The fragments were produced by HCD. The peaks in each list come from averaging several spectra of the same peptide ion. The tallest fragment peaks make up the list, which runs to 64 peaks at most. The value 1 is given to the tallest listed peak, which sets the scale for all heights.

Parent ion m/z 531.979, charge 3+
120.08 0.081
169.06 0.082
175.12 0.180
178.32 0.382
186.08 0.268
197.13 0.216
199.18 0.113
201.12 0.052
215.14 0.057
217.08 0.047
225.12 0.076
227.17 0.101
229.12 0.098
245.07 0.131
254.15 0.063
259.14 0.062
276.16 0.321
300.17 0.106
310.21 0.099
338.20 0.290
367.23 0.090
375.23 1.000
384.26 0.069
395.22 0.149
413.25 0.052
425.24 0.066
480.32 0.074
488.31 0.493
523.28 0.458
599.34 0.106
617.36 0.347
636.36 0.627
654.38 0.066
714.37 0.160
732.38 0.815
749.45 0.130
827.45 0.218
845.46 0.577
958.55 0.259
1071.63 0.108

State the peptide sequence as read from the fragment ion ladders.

For precursor m/z 531.979 and charge 3+: neutral mass 1592.915 Da.

y fragments, read from the C-terminus, starting with one water and one proton (19.018):
y1 175.12: +156.10 = R
y2 276.16: +101.04 = T
y3 375.23: +99.07 = V
y4 488.31: +113.08 = L/I
y5 617.36: +129.05 = E
y6 732.38: +115.02 = D
y7 845.46: +113.08 = L/I
y8 958.55: +113.09 = L/I
y9 1071.63: +113.08 = L/I
Gap between the last y ion and the whole peptide (MH+): 522.29 = residues left unassigned

b series | from N-terminus | start H+ (1.007):
b(n) 225.12: +224.11 = residues left unassigned
b(n) 338.20: +113.08 = L/I
b(n) 395.22: +57.02 = G
b(n) 523.28: +128.06 = Q
b(n) 636.36: +113.08 = L/I
b(n) 749.45: +113.09 = L/I

Putting the steps together: <gap 224.11>LGQLLLDELVTR. This is not a full sequence. L is written for L/I.

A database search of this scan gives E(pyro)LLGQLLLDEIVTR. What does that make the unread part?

- E(pyro)L: calculated 224.116, observed 224.11
The whole peptide comes to 1592.914 Da, against 1592.915 measured.

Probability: 99%
Peak identities: 175.12: y1; 186.08: int GQ; 197.13: a2; 199.18: int LL-CO; 201.12: int VT; 217.08: int DE-CO; 225.12: b2; 227.17: int LL; 229.12: int LD; 245.07: int DE; 259.14: y2-NH3; 276.16: y2; 310.21: a3; 338.20: b3; 367.23: a4; 375.23: y3; 395.22: b4; 488.31: y4; 523.28: b5; 599.34: y5-H2O; 617.36: y5; 636.36: b6; 714.37: y6-H2O; 732.38: y6; 749.45: b7; 827.45: y7-H2O; 845.46: y7; 958.55: y8; 1071.63: y9